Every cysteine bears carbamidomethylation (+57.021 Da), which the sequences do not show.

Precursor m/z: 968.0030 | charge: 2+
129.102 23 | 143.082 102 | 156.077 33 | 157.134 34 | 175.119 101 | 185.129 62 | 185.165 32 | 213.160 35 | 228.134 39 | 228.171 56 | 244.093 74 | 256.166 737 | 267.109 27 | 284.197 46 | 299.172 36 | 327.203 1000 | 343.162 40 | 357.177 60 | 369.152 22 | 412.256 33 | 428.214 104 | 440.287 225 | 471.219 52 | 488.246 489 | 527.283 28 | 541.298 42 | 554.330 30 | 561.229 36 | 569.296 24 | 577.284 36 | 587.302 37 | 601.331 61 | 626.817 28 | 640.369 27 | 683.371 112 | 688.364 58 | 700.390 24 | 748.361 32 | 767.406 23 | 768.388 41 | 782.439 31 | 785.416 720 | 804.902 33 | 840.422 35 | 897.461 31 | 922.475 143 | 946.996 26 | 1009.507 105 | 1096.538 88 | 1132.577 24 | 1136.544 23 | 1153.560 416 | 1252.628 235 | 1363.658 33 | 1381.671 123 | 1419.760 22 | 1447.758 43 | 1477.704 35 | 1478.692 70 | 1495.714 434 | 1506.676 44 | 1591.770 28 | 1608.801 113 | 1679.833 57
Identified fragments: b3 at 327.203, b2 at 256.166, y7 at 785.416, y4 at 488.246, y14 at 1495.714, y11 at 1153.560, y12 at 1252.628, b4 at 440.287, y8 at 922.475, y13 at 1381.671, y15 at 1608.801, b6 at 683.371, y9 at 1009.507, int. AINE at 428.214, b1 at 143.082, y1 at 175.119, y10 at 1096.538, int. NE at 244.093, y14-NH3 at 1478.692, int. IA at 185.129, y5 at 601.331, int. INE at 357.177, y6 at 688.364, y16 at 1679.833, a2 at 228.171, y4-NH3 at 471.219, b14 at 1447.758, y7-NH3 at 768.388, int. NEV at 343.162, int. IN at 228.134, y11^2+ at 577.284, int. AIN at 299.172, y14-H2O at 1477.704, y16^2+ at 840.422, int. IA-CO at 157.134, y15^2+ at 804.902, int. IAIN at 412.256, y13-H2O at 1363.658, y14^2+ at 748.361, b7 at 782.439, b5 at 554.330, y12^2+ at 626.817, y15-NH3 at 1591.770, b11-H2O at 1132.577, y11-NH3 at 1136.544, y7-H2O at 767.406, int. GSSH at 369.152, a14 at 1419.760
Call: [Carbamyl]-VIAINEVGSSHPSLPSER (confidence 0.99)
Modifications: carbamylation on the N-terminus; Formula: C82H135N25O29; Theoretical neutral mass: 1933.9858 Da; Neutral mass: 1933.991 Da

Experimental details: Sample from Homo sapiens. Sample conditions: clinical group: histologically normal; time: fetal; material: brain; extract: basic reversed-phase peptide fractionation; method: basic reversed-phase fractionation, LTQ Orbitrap Elite; fraction: 10. The digestion used trypsin. Spectra were acquired by HCD fragmentation.